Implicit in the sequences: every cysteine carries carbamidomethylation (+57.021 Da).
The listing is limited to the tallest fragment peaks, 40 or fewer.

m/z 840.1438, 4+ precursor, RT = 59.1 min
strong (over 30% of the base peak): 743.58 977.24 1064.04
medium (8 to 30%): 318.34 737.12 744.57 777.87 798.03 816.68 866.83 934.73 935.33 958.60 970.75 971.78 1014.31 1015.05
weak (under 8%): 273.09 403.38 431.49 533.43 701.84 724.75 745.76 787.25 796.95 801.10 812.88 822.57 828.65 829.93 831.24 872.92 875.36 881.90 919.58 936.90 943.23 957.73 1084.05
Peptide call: GIFLGDDEWRETAWGASHHSM[Oxidation]SQPIMVQR
Reliability: probable
Modifications: oxidation on M21
Chemical formula: C146H217N43O45S2
Theoretical neutral mass: 3356.5455 Da
Share of listed intensity explained: 30%
Bonds covered: 8 of 28
Taxon: Homo sapiens
Measured neutral mass: 3356.546 Da
Annotated peaks: b(3) = 318.34, a(4) = 403.38, b(4) = 431.49, y(4) = 533.43, b(13)-H2O++ = 737.12, y(6) = 743.58, y(6) iso1 = 744.57, y(14)++ = 812.88, y(16)++ = 934.73, y(8) = 958.60, y(26)+++ = 1014.31, b(18)++ = 1015.05

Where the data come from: This one is from Homo sapiens. Conditions of this sample: extract: FLAG immunoprecipitate. Proteins were cut into peptides with trypsin. Spectra were acquired on LTQ Orbitrap XL. Fragment masses are of low resolution, good to about 0.5 m/z.